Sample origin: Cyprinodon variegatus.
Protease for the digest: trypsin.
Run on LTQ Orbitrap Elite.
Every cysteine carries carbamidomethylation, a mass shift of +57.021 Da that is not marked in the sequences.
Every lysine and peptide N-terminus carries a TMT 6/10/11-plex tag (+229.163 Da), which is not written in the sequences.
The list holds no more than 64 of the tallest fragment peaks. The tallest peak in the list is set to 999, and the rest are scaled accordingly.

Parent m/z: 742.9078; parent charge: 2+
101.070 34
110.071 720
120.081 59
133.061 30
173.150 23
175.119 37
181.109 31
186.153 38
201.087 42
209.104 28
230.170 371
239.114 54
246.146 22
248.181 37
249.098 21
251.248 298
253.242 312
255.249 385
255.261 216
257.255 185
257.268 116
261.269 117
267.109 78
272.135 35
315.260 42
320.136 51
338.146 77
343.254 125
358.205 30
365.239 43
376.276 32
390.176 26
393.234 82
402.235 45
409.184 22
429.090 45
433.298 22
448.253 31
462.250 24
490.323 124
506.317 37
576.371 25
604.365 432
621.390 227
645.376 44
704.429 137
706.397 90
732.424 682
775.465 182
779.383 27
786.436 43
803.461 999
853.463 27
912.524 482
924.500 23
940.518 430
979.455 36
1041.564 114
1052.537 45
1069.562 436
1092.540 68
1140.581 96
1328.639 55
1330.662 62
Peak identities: y1 133.061 | y2 246.146 | b1 343.254 | b2 490.323 | b3 604.365 | b4 732.424 | b5 803.461 | b6 940.518 | b7 1069.562 | b5-NH3 786.436 | b6-NH3++ 462.250 | b7-NH3 1052.537 | a1 315.260 | a3 576.371 | a4 704.429 | a5 775.465 | a6 912.524 | a7 1041.564 | internal AH-CO 181.109 | internal EA 201.087 | internal AH 209.104 | internal HE-CO 239.114 | internal HE-H2O 249.098 | internal HE 267.109 | internal AHE-H2O 320.136 | internal AHE 338.146 | internal FNQ 390.176 | internal AHEA 409.184 | Imm-Q 101.070 | Imm-H 110.071 | Imm-F 120.081 | intact tag 230.170
Matches: {"LFNQAHEAVLN": "confident"}
Mods: only the fixed ones; Elemental formula: C64[13C]4H106N17[15N]O19; Precursor error: +1.6 ppm; Cleavages seen: 9 of 10; Protein's organism: Cyprinodon variegatus; Neutral mass: 1483.801 Da; Specificity: one end was not made by the enzyme